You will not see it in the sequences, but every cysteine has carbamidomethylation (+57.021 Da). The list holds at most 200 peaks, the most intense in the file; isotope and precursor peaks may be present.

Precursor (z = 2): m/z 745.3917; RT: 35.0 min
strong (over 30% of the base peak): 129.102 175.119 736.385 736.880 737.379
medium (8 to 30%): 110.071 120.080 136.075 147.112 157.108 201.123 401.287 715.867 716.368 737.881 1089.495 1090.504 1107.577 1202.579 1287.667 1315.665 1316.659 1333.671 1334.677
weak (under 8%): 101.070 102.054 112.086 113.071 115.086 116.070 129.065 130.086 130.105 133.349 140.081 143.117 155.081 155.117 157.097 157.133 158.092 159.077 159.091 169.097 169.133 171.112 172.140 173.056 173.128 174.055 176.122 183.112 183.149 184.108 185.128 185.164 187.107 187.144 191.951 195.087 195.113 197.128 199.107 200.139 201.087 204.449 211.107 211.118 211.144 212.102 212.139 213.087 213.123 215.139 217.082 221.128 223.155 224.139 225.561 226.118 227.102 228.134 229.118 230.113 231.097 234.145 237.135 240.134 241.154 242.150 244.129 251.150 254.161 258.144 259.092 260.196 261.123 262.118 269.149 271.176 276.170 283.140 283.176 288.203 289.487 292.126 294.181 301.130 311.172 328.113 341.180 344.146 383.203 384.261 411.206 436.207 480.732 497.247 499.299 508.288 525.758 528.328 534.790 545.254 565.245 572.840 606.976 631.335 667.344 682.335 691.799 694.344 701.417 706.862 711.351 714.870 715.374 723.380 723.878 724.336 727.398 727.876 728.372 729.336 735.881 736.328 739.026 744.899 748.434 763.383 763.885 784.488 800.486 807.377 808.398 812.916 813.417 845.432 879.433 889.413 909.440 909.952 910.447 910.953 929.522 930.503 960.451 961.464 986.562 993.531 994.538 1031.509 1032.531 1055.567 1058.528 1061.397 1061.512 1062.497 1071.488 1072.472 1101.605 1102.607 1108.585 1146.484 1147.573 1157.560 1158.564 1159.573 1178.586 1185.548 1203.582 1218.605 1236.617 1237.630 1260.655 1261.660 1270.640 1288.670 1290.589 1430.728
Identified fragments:
y1 +R	175.119
y2 +L	288.203
y3 +L	401.287
y6 +FAE	748.434
y9 +GTS	993.531
y10 +N	1107.577
y11 +E	1236.617
y12 +P	1333.671
y12++	667.344
b2 +RP	254.161
b3 +E	383.203
b4 +N	497.247
b8	889.413
b9 +A	960.451
b9++	480.732
b10 +E	1089.495
b10++	545.254
b11 +L	1202.579
b12 +L	1315.665
y1-H2O	157.108
y1-NH3	158.092
y2-NH3	271.176
y3-NH3	384.261
y11-H2O	1218.605
y12-NH3	1316.659
b2-NH3	237.135
b7-H2O	724.336
b8-H2O++	436.207
b10-H2O	1071.488
b10-NH3	1072.472
b11-NH3	1185.548
a12	1287.667
precursor-H2O++	736.385
precursor-NH3++	736.880
internal GT	159.077
internal PE-CO	199.107
internal AE	201.087
internal PE	227.102
immonium E	102.054
immonium R-NH3	112.086
immonium F	120.080
y1 isotope	176.122
precursor-NH3++ isotope	737.379
precursor-NH3++ 2nd isotope	737.881
y9 isotope	994.538
b10 isotope	1090.504
y10 isotope	1108.585
b11 isotope	1203.582
y11 isotope	1237.630
a12 isotope	1288.670
y12 isotope	1334.677
Sequence: RPENGTSFAELLR (confident, 99%)
Explained intensity: 50% | Protein: tRNA-2-methylthio-N(6)-dimethylallyladenosine synthase (miaB, A0A2D3LI31) | Position in protein: 233-245 | Species: Prevotella intermedia | Neutral mass: 1488.769 Da

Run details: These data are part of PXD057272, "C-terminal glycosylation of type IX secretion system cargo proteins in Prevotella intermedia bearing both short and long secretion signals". Sample organism: Prevotella intermedia ATCC 25611 = DSM 20706. Sample conditions: strain: ATCC 25611; medium: brain-heart infusion and tryptic soy broth with hemin, vitamin K and cysteine; time: 24 h growth. Peptides were generated by digestion with trypsin. Which instrument? Orbitrap Fusion Lumos.